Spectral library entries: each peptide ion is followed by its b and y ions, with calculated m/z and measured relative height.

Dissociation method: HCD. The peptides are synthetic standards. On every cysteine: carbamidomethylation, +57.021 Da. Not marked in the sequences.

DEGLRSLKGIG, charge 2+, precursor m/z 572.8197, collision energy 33
956.516,30.0 b_9;
899.495,51.0 b_8;
843.541,5.0 y_8;
771.400,49.0 b_7;
730.457,8.0 y_7;
658.315,10.0 b_6;
574.356,4.0 y_6;
571.283,10.0 b_5;
535.304,59.0 b_10++;
515.306,69.0 y_10++;
478.762,100.0 b_9++;
450.785,28.0 y_9++;
450.251,17.0 b_8++;
422.274,2.0 y_8++;
415.182,2.0 b_4;
374.240,21.0 y_4;
302.098,12.0 b_3;
286.145,3.0 b_5++;
246.145,11.0 y_3;
245.077,33.0 b_2;
189.123,26.0 y_2

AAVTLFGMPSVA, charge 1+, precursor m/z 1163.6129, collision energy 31
791.412,11.0 b_8;
660.372,45.0 b_7;
456.282,17.0 b_5;
373.208,100.0 y_4;
343.198,27.0 b_4;
242.150,11.0 b_3;
189.123,7.0 y_2

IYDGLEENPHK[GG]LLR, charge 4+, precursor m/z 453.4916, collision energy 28
991.580,6.0 y_7;
877.537,22.0 y_6;
780.484,7.0 y_5;
767.902,25.0 y_12++;
710.389,44.0 y_11++;
691.330,5.0 b_6;
681.878,13.0 y_10++;
643.425,20.0 y_4;
625.336,100.0 y_9++;
562.287,11.0 b_5;
560.815,61.0 y_8++;
496.293,31.0 y_7++;
449.203,51.0 b_4;
439.272,87.0 y_6++;
401.287,16.0 y_3;
392.182,11.0 b_3;
390.746,38.0 y_5++;
293.184,3.0 y_6+++;
288.203,10.0 y_2;
277.155,16.0 b_2;
175.119,13.0 y_1

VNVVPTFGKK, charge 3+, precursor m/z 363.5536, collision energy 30
776.466,28.0 y_7;
677.398,100.0 y_6;
580.345,25.0 y_5;
479.298,31.0 y_4;
412.255,5.0 b_4;
388.737,6.0 y_7++;
339.203,55.0 y_6++;
332.229,19.0 y_3;
313.187,34.0 b_3;
275.208,7.0 y_2;
214.119,75.0 b_2;
147.113,10.0 y_1

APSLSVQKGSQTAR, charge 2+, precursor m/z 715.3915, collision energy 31
1261.686,36.4 y_12;
1174.654,9.1 y_11;
1061.570,81.8 y_10;
974.538,45.5 y_9;
875.469,81.8 y_8;
811.467,9.1 b_8;
747.411,63.6 y_7;
683.372,18.2 b_7;
679.873,100.0 y_13++;
631.347,36.4 y_12++;
619.316,90.9 y_6;
587.831,27.3 y_11++;
555.314,9.1 b_6;
531.289,27.3 y_10++;
456.245,18.2 b_5;
438.238,27.3 y_8++;
369.213,27.3 b_4;
256.129,36.4 b_3;
175.119,18.2 y_1;
169.097,18.2 b_2

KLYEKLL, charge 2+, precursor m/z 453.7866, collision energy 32
778.471,18.9 y_6;
775.471,13.5 b_6;
665.387,37.8 y_5;
662.387,56.7 b_5;
534.292,100.0 b_4;
502.324,13.5 y_4;
405.250,10.8 b_3;
388.239,21.6 b_6++;
373.281,37.8 y_3;
245.186,24.3 y_2;
242.186,18.9 b_2;
132.102,35.1 y_1

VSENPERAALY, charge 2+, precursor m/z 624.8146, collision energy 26
1149.553,18.0 y_10;
1067.548,29.0 b_10;
1062.521,19.0 y_9;
954.464,68.0 b_9;
933.479,35.0 y_8;
883.427,8.0 b_8;
819.436,100.0 y_7;
812.390,6.0 b_7;
722.383,5.0 y_6;
593.341,5.0 y_5;
575.280,4.0 y_10++;
534.278,13.0 b_10++;
531.764,4.0 y_9++;
477.736,26.0 b_9++;
467.243,5.0 y_8++;
442.217,9.0 b_8++;
430.193,16.0 b_4;
410.222,10.0 y_7++;
406.698,2.0 b_7++;
366.202,2.0 y_3;
316.150,5.0 b_3;
295.165,38.0 y_2;
187.108,17.0 b_2;
182.081,37.0 y_1

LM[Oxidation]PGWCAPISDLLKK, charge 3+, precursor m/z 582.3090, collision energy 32
1387.740,3.0 y_12;
1330.719,1.0 y_11;
1144.639,9.0 y_10;
984.609,15.0 y_9;
913.572,57.0 y_8;
832.348,6.0 b_7;
816.519,7.0 y_7;
761.311,5.0 b_6;
742.900,100.0 y_13++;
703.435,25.0 y_6;
694.374,6.0 y_12++;
665.863,6.0 y_11++;
616.403,5.0 y_5;
601.280,3.0 b_5;
572.823,3.0 y_10++;
501.376,11.0 y_4;
492.808,2.0 y_9++;
457.289,27.0 y_8++;
415.201,2.0 b_4;
388.292,7.0 y_3;
358.180,3.0 b_3;
352.221,2.0 y_6++;
275.208,15.0 y_2;
261.127,40.0 b_2;
147.113,9.0 y_1

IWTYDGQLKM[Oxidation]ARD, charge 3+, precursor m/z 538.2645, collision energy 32
1212.568,3.0 y_10;
1049.504,12.0 y_9;
934.477,7.0 y_8;
877.456,2.0 y_7;
750.351,32.0 y_12++;
749.397,8.0 y_6;
662.324,6.0 b_11++;
657.311,100.0 y_11++;
636.313,11.0 y_5;
606.788,26.0 y_10++;
525.256,20.0 y_9++;
508.218,7.0 y_4;
467.742,19.0 y_8++;
361.183,4.0 y_3;
300.171,15.0 b_2;
290.146,3.0 y_2;
134.045,5.0 y_1